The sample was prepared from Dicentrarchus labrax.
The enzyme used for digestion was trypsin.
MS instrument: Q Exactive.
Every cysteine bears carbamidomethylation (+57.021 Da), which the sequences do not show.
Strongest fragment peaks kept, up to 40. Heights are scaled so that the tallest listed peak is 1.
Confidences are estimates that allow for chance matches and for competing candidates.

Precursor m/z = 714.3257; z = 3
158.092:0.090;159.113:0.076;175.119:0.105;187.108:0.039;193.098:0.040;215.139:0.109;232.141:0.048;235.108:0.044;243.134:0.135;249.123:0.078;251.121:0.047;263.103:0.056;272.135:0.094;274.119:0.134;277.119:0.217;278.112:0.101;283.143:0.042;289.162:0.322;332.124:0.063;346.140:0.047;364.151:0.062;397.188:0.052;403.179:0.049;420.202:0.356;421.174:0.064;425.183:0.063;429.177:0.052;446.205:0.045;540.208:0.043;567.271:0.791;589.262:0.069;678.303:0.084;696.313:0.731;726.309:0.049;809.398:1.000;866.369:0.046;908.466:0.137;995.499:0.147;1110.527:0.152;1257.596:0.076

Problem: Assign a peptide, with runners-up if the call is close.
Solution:
* GSFESVGGYFDSVLEFMGGR (confidence 0.99)

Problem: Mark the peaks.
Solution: [(158.092, "y1-NH3"), (159.113, "SV-CO internal"), (175.119, "y1"), (187.108, "SV internal"), (215.139, "LE-CO internal"), (232.141, "y2"), (235.108, "SF internal"), (243.134, "LE internal"), (249.123, "FE-CO internal"), (263.103, "FD internal"), (272.135, "y3-NH3"), (274.119, "b3-H2O"), (277.119, "FE internal"), (278.112, "GGY internal"), (289.162, "y3"), (346.140, "SFE-H2O internal"), (364.151, "SFE internal"), (403.179, "y4-NH3"), (420.202, "y4"), (421.174, "b4"), (425.183, "GGYF internal"), (567.271, "y5"), (589.262, "b6-H2O"), (678.303, "y6-H2O"), (696.313, "y6"), (809.398, "y7"), (866.369, "b9-H2O"), (908.466, "y8"), (995.499, "y9"), (1110.527, "y10"), (1257.596, "y11")]

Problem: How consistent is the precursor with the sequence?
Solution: The mass error is -0.9 ppm, as the calculated m/z is 714.3263.